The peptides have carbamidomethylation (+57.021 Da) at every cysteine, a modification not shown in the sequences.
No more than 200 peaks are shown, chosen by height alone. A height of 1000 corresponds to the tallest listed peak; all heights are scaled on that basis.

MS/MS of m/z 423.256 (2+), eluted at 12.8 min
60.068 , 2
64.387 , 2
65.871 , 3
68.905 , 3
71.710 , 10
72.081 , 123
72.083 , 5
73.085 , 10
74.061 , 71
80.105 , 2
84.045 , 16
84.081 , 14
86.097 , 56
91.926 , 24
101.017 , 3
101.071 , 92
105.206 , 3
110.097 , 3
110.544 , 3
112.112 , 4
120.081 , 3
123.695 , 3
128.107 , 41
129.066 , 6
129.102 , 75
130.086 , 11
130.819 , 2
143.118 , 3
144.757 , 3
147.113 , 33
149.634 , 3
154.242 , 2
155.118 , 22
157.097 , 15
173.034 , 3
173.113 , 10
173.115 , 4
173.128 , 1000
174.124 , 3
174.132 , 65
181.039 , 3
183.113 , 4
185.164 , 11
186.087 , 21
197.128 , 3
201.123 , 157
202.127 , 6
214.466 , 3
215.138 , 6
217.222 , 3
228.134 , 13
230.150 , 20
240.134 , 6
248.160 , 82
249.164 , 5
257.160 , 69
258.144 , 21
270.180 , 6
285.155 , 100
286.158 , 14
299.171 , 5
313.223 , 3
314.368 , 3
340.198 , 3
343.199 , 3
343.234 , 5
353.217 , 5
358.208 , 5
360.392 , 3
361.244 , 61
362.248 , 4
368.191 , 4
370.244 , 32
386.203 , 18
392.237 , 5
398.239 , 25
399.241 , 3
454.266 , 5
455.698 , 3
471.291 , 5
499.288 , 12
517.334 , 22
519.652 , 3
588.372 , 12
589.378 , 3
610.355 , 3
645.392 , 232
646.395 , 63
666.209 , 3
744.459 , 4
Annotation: 147.11 [y1], 248.16 [y2], 361.24 [y3], 517.33 [y5], 588.37 [y6], 645.39 [y7], 744.46 [y8], 201.12 [b2], 258.14 [b3], 386.20 [b5], 129.10 [y1-H2O], 130.09 [y1-NH3], 343.23 [y3-H2O], 183.11 [b2-H2O], 240.13 [b3-H2O], 368.19 [b5-H2O], 74.06 [a1], 173.13 [a2], 230.15 [a3], 358.21 [a5], 101.07 [internal-GA-CO], 129.07 [internal-GA], 157.10 [internal-VG], 186.09 [internal-GAG], 197.13 [internal-IT-H2O], 215.14 [internal-IT], 228.13 [internal-VGA], 270.18 [internal-GVI], 285.16 [internal-VGAG], 72.08 [imm(V)], 84.08 [imm(K-NH3)], 86.10 [imm(L/I)], 73.09 [imm(V)+i], 174.13 [a2+i], 202.13 [b2+i], 249.16 [y2+i], 286.16 [internal-VGAG+i], 362.25 [y3+i], 589.38 [y6+i], 646.40 [y7+i]
Sequence: TVGAGVITK - very strong
Intensity explained: 86%; Taxon: Coprothermobacter proteolyticus; Measured neutral mass: 844.497 Da; Residues the ladder does not order: none

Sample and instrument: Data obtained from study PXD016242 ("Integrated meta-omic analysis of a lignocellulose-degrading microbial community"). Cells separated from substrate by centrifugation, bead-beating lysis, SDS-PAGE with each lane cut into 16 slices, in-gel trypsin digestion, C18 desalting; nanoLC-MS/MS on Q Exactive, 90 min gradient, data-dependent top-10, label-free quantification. Sample conditions: organism: SEM1b microbial consortium (Ruminiclostridium thermocellum, Coprothermobacter proteolyticus, Methanothermobacter thermautotrophicus and others); material: cells from culture; medium: spruce cellulose medium; time: 13 h. Cleavage enzyme: trypsin. Instrument: Q Exactive (fragmentation by HCD).